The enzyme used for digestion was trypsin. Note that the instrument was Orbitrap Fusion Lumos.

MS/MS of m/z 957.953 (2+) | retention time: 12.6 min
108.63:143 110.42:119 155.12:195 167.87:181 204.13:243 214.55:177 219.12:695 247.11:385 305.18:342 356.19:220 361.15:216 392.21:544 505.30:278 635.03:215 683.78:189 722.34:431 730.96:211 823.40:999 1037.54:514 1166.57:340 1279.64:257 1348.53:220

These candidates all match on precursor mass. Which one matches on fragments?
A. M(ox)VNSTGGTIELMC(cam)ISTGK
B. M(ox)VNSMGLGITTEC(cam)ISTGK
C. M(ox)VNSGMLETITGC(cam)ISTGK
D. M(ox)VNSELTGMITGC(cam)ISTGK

(C)
Series b and y, matched ions: 6 for A, 8 for B, 11 for C and 8 for D.

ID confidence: 0.99
Annotation: 204.13 -> y2, 219.12 -> a2, 247.11 -> b2, 305.18 -> y3, 361.15 -> b3, 392.21 -> y4, 505.30 -> y5, 722.34 -> y7, 823.40 -> y8, 1037.54 -> y10, 1166.57 -> y11, 1279.64 -> y12